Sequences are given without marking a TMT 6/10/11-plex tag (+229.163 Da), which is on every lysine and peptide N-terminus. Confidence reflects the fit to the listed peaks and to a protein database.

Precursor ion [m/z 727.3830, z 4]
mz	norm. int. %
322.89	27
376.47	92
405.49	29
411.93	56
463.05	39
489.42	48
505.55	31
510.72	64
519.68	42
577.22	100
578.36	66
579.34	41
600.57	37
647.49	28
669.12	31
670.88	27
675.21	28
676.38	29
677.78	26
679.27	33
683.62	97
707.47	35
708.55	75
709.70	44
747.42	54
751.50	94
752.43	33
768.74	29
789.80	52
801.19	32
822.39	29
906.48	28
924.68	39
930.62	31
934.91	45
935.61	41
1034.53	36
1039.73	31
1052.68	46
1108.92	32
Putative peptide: GYMGIATDFDLQGDYILQVNSK
ID confidence: 90%
Competing matches: none close
Elemental formula: C125[13C]8H206N28[15N]2O40S; Mass error: +3.1 ppm; Explained intensity: 27%; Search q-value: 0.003
Fragment ions: 463.05 = y2 | 577.22 = y3 | 676.38 = y4 | 707.47 = b11^2+ | 747.42 = y11^2+ | 751.50 = b5 | 752.43 = b5 13C | 822.39 = b6 | 906.48 = b7-NH3 | 934.91 = y14^2+

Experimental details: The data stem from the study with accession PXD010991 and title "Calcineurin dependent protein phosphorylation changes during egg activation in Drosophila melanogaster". The material is from Drosophila melanogaster. Recorded for this sample: material: mature oocytes and activated unfertilized eggs (mixed in TMT set); extract: global proteome (high-pH reversed-phase fractions combined); mixed conditions: control and calcineurin-perturbed germline, oocyte and activated egg. Digested with trypsin. Instrument = Orbitrap Fusion. Fragment masses are of low resolution, good to about 0.5 m/z.